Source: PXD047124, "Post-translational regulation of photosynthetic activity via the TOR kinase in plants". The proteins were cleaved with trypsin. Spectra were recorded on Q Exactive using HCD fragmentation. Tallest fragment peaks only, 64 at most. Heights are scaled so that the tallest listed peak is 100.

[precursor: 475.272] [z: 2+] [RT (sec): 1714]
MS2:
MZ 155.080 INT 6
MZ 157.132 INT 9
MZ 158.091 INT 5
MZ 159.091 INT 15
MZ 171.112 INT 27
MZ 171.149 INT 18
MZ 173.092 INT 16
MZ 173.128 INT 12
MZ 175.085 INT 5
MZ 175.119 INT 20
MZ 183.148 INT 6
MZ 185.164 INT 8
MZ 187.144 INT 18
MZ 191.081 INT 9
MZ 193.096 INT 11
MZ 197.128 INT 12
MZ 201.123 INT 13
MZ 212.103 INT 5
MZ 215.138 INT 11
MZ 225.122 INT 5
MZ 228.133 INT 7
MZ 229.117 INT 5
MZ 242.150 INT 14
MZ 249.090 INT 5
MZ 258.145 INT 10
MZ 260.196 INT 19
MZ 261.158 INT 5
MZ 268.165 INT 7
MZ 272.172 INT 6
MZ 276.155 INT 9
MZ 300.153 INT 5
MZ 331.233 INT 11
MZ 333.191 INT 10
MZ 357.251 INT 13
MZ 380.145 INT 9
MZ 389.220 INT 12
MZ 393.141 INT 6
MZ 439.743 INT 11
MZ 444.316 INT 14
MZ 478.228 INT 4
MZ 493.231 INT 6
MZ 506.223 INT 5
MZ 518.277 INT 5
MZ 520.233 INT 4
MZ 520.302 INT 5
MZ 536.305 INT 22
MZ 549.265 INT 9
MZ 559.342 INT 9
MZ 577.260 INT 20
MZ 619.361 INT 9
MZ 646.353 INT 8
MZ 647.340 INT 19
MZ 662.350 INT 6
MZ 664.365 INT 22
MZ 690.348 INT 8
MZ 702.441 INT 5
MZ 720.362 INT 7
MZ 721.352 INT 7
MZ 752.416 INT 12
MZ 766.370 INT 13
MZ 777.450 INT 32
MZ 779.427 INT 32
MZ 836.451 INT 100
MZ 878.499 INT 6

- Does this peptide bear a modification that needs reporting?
  No.

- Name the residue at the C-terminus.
  Lysine (K).

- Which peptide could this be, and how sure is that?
  LGGYDLAIK, probability 0.98

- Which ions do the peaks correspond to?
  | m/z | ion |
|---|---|
| 260.196 | y2 |
| 331.233 | y3 |
| 444.316 | y4 |
| 559.342 | y5 |
| 779.427 | y7 |
| 836.451 | y8 |
| 171.112 | b2 |
| 228.133 | b3 |
| 506.223 | b5 |
| 690.348 | b7 |
| 478.228 | a5 |
| 662.350 | a7 |
| 300.153 | int. DLA |
| 393.141 | int. GGYD |
Likely interfering peptide: ATLQFLEK (2+, m/z 475.27): b2 173.092, y2 276.155, y4 536.305, y5 664.365, y6 777.450, y7 878.499